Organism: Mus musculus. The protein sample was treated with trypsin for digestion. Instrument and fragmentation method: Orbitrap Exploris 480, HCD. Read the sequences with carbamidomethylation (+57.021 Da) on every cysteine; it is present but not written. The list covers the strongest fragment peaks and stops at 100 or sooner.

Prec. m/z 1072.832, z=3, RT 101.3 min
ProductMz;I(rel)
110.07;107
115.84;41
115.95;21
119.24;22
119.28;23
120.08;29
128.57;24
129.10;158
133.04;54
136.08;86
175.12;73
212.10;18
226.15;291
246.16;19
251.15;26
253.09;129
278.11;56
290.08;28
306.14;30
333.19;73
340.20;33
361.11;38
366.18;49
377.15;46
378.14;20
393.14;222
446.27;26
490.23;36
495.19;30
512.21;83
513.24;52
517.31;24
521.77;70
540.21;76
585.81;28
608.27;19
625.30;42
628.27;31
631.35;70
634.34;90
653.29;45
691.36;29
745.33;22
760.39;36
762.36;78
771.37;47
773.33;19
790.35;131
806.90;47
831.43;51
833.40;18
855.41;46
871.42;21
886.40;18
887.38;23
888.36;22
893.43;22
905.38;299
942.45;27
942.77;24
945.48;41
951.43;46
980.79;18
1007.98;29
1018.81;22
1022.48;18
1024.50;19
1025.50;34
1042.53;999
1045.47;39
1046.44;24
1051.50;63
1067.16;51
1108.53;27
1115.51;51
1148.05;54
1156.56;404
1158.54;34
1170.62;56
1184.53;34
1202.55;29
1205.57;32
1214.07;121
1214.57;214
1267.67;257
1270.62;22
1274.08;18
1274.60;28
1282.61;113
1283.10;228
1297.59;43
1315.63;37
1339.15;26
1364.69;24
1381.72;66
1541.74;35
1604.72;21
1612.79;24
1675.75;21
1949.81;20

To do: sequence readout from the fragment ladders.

Given a precursor m/z of 1072.832 and a charge of 3+, the neutral mass equals 3215.474 Da.

Start at 19.018 (water plus a proton) and follow the y series from the C-terminus:
y1 175.12: +156.10 = R
y2 246.16: +71.04 = A
y3 333.19: +87.03 = S
y4 446.27: +113.08 = L/I
y5 517.31: +71.04 = A
y6 631.35: +114.04 = N
y7 760.39: +129.04 = E
y8 831.43: +71.04 = A
y9 945.48: +114.05 = N
y10 1042.53: +97.05 = P
y11 1170.62: +128.09 = K
y12 1267.67: +97.05 = P
y13 1381.72: +114.05 = N
y14 1541.74: +160.02 = C(+57.02)
y15 1612.79: +71.05 = A
Mass difference, last y ion to MH+: 1603.69 = a gap, left open

b series, read from the N-terminus, beginning at a proton (1.007):
b2 278.11: +277.10 = a gap that could be N + Y
b3 393.14: +115.03 = D
b4 540.21: +147.07 = F
b5 653.29: +113.08 = L/I
b6 790.35: +137.06 = H
b7 905.38: +115.03 = D
b9 1115.51: +210.13 = a gap that could be L/I + P
b10 1202.55: +87.04 = S
b11 1315.63: +113.08 = L/I
b? 1675.75: +360.12 = a gap, left open
b? 1949.81: +274.06 = a gap that could be C(+57.02) + N

b 1315.63 plus y 1612.79 differs from the neutral mass plus two protons by 289.07 = a gap that could be C(+57.02) + E

Reading, N- to C-terminus: <gap 277.10>DFLHD<gap 210.13>SL<gap 289.07>ACNPKPNAENALSAR (unresolved stretches are given as masses). Each L may be isoleucine.

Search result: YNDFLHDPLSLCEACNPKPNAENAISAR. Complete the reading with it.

Gap 277.10 -> YN (277.106)
Gap 210.13 -> PL (210.137)
Gap 289.07 -> C[Carbamidomethyl]E (289.073)
Total: 3215.476 Da calculated, 3215.474 Da from the precursor.

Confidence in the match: 99%
Peak assignments: 110.07 imm(H), 120.08 imm(F), 133.04 imm(C(cam)), 136.08 imm(Y), 175.12 y1+, 212.10 NP internal, 226.15 PK internal, 246.16 y2+, 251.15 LH internal, 253.09 HD internal, 278.11 b2+, 290.08 CE internal, 333.19 y3+, 340.20 NPK internal, 366.18 LHD internal, 377.15 NDF internal, 393.14 b3+, 446.27 y4+, 490.23 NDFL internal, 512.21 a4+, 513.24 DFLH internal, 517.31 y5+, 521.77 y10++, 540.21 b4+, 585.81 y11++, 625.30 a5+, 631.35 y6+, 634.34 y12++, 653.29 b5+, 691.36 y13++, 760.39 y7+, 762.36 a6+, 771.37 y14++, 773.33 b6-NH3+, 790.35 b6+, 806.90 y15++, 831.43 y8+, 871.42 y16++, 887.38 b7-H2O+, 888.36 b7-NH3+, 905.38 b7+, 945.48 y9+, 951.43 y17++, 1007.98 y18++, 1025.50 y10-NH3+, 1042.53 y10+, 1051.50 y19++, 1067.16 precursor-NH3+++, 1115.51 b9+, 1148.05 y21-NH3++, 1156.56 y21++, 1170.62 y11+, 1184.53 b10-H2O+, 1202.55 b10+, 1214.07 y22++, 1214.57 y22++ isotope, 1267.67 y12+, 1274.08 y23-NH3++, 1282.61 y23++, 1283.10 y23++ isotope, 1315.63 b11+, 1339.15 y24++, 1364.69 y13-NH3+, 1381.72 y13+, 1541.74 y14+, 1612.79 y15+, 1675.75 b14+, 1949.81 b16+